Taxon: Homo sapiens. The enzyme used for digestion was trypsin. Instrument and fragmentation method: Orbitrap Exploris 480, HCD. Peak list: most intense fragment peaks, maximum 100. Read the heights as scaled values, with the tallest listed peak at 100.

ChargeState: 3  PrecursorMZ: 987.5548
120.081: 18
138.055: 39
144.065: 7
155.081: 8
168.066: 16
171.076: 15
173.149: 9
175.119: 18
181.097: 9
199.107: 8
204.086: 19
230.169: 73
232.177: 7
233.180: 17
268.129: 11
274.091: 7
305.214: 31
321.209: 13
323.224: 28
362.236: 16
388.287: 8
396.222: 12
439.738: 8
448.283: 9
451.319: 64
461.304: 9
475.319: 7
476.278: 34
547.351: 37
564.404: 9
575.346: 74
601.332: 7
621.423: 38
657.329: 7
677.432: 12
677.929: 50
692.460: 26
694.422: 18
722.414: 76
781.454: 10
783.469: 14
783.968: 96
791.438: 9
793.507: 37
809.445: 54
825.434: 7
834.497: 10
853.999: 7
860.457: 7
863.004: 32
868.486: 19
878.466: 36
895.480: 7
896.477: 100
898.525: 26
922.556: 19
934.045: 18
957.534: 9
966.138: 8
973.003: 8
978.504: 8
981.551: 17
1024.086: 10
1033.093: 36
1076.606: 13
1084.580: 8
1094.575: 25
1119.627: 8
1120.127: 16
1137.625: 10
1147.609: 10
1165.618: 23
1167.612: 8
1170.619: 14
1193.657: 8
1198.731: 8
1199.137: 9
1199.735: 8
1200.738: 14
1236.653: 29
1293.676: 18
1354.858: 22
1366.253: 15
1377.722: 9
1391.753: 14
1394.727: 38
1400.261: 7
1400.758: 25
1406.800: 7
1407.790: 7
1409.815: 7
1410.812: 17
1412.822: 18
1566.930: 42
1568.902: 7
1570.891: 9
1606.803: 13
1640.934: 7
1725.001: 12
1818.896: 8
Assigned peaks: y1 +K[TMTpro] at 451.319, y2 +L at 564.404, y3 +G at 621.423, y4 +A at 692.460, y5 +T at 793.507, y6 +E at 922.556, y7 +K[TMTpro] at 1354.858, y7^2 at 677.929, y9 +PN[Deamidated] at 1566.930, y9^2 at 783.968, y10^2 +T at 834.497, y11 +G at 1725.001, y11^2 at 863.004, y12^2 +A at 898.525, y13^2 +A at 934.045, y15^2 +PT at 1033.093, y16^2 +S at 1076.606, y17^2 +S at 1120.127, y18^2 +F at 1193.657, b1 +[TMTpro]-G at 362.236, b2 +N at 476.278, b3 +V at 575.346, b4 +F at 722.414, b5 +S at 809.445, b6 +S at 896.477, b8 +PT at 1094.575, b9 +A at 1165.618, b10 +A at 1236.653, b11 +G at 1293.676, b12 +T at 1394.727, b14 +PN[Deamidated] at 1606.803, b16^2 +K[TMTpro]E at 1084.580, b18^2 +TA at 1170.619, b19^2 +G at 1199.137, y11-18^2 at 853.999, y15-18^2 at 1024.086, b5-18 at 791.438, b6-18 at 878.466, b9-18 at 1147.609, a2 at 448.283, a3 at 547.351, a4 at 694.422, a5 at 781.454, a6 at 868.486, a9 at 1137.625, parent-18^3 at 981.551, PT-18 internal at 181.097, PT internal at 199.107, F immonium at 120.081, intact tag at 305.214
Best candidate: [TMTpro]-GNVFSSPTAAGTPN[Deamidated]K[TMTpro]ETAGLK[TMTpro] (prob. 99%)
Molecular formula: C112[13C]21H217N27[15N]6O41
Precursor mass error: -0.4 ppm
Intensity explained: 68%
Source protein: Caldesmon (CALD1, Q05682)
Protein positions: 719-739
Species: Homo sapiens
Precursor neutral mass: 2959.643 Da